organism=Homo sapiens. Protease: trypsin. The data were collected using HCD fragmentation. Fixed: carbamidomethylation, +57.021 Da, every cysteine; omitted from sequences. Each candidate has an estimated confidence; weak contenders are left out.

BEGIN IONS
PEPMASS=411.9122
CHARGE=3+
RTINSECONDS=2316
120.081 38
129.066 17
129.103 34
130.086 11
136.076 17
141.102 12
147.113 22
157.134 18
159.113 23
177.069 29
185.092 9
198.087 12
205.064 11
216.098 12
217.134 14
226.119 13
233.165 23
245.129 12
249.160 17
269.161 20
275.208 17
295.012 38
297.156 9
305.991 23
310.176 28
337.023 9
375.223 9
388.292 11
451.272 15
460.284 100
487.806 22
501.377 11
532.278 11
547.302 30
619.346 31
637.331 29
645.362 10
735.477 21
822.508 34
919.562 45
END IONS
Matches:
1. AGSVPSSFLLKK	99%
PTMs: none
Elemental formula: C57H96N14O16
Calculated mass: 1232.7129 Da
Share of listed intensity explained: 49%
Cleavages seen: 9 of 11
Protein match: Growth/differentiation factor 5 (GDF5, P43026)
Location: 137-148
Measured neutral mass: 1232.715 Da
Labelled peaks:
120.081	imm F
129.066	b2
129.103	y1-H2O
130.086	y1-NH3
147.113	y1
185.092	internal-PS
198.087	b3-H2O
216.098	b3
275.208	y2
297.156	b4-H2O
388.292	y3
460.284	y8++
501.377	y4
532.278	internal-PSSFL
645.362	internal-PSSFLL
735.477	y6
822.508	y7
919.562	y8